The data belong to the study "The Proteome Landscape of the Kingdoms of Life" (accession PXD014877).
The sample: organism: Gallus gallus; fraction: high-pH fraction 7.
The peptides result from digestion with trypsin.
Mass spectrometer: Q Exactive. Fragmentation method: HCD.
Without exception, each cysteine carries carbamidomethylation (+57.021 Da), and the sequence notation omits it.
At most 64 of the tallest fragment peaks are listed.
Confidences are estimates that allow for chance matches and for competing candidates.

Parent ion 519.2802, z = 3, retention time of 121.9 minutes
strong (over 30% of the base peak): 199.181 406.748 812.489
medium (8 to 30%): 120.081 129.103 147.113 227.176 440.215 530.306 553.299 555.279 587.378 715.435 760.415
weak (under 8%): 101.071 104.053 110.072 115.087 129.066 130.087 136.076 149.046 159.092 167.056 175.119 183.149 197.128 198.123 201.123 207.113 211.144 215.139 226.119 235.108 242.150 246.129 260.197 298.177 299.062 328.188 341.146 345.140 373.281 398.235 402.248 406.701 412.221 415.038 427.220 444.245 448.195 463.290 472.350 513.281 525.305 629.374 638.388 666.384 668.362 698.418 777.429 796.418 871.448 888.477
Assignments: y1 +R = 175.119; y3 +NL = 402.248; y4 +Q = 530.306; y5 +V = 629.374; y6 +M = 760.415; y7 +Q = 888.477; b2 +PI = 211.144; b3 +S = 298.177; b4 +E = 427.220; b5 +Q = 555.279; b6 +I = 668.362; b7 +Q = 796.418; y7-NH3 = 871.448; a2 = 183.149; precursor-H2O+++ = 513.281; imm(Q) = 101.071; imm(M) = 104.053
Match: PISEQIQMVQNLR
Reliability: 90%
Precursor mass error: -0.0 ppm
Explained intensity: 15%
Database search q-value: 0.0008
From protein: Adenylyl cyclase-associated protein (CAP1, A0A1D5Q032)
Organism: Gallus gallus
Measured neutral mass: 1554.819 Da